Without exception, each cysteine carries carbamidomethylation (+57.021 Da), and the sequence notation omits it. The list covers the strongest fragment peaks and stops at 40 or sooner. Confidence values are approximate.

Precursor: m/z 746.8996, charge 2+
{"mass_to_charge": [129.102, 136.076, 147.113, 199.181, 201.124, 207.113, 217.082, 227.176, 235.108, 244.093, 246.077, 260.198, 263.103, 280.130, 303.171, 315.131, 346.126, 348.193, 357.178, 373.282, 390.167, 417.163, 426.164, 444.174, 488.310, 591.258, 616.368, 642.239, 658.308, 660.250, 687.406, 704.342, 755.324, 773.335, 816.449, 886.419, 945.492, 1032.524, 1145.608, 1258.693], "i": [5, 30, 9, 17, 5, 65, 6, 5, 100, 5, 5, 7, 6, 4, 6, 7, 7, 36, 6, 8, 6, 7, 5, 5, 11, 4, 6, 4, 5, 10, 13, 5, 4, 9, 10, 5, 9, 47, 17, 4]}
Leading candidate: AYLISEEAQDLLK [99%]
Modifications: none | Calculated monoisotopic mass: 1491.7821 Da | Explained intensity: 85% | Bond coverage: 11 of 12 | From protein: Acyl-CoA dehydrogenase, C-terminal domain protein (acdA, D5REL3) | Location: 2-14 | Species: Fusobacterium nucleatum | Measured neutral mass: 1491.785 Da | Residues the ladder does not order: A1-Y2
Fragment annotation:
- y1-H2O, 129.10
- imm(Y), 136.08
- y1, 147.11
- internal-LI-CO, 199.18
- internal-IS, 201.12
- a2, 207.11
- internal-SE, 217.08
- internal-LI, 227.18
- b2, 235.11
- internal-QD, 244.09
- y2, 260.20
- internal-AQD, 315.13
- internal-SEE, 346.13
- b3, 348.19
- internal-QDL, 357.18
- y3, 373.28
- internal-SEEA, 417.16
- internal-EAQD, 444.17
- y4, 488.31
- y5, 616.37
- y6, 687.41
- y7, 816.45
- y8, 945.49
- y9, 1032.52
- y10, 1145.61
- y11, 1258.69

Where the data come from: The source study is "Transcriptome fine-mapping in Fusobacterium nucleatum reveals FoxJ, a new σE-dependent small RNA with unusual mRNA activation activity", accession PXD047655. This one is from Fusobacterium nucleatum subsp. nucleatum ATCC 23726. Conditions of this sample: strain: ATCC 23726; material: cells; genome: NZ_CP028109.1. Digested with trypsin. Setup: Orbitrap Fusion, HCD.